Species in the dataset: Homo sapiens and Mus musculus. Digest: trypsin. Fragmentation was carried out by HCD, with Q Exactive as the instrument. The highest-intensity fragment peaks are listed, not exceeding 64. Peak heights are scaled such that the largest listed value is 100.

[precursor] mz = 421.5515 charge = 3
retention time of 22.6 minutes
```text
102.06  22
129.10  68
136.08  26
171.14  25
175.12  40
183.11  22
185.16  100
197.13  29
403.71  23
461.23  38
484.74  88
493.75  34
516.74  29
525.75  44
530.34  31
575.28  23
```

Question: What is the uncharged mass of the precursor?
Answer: 1261.633 Da. Working: subtract the proton mass 1.00728 from the m/z, then multiply by 3.

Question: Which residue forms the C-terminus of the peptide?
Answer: Arginine, symbol R.

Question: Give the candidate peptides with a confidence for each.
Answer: LVEDM(+15.99)ENKIR, probability 99%

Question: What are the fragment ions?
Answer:
Imm-E	102.06
y1	175.12
a2	185.16
y6^2+	403.71
y7^2+	461.23
y8-CH4SO^2+	493.75
y8-H2O^2+	516.74
y8^2+	525.75
y4	530.34
y9^2+	575.28

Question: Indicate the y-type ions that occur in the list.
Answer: y1, y4, y6, y7, y8 and y9.

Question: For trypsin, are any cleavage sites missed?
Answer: The chain stayed uncut after K8, which makes 1.

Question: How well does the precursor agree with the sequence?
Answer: Calc. m/z 421.5518, error -0.8 ppm.

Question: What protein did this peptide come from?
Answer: F-actin-capping protein subunit beta (CAPZB, P47756, Homo sapiens), residues 216 to 225 (shared; other genes: 1).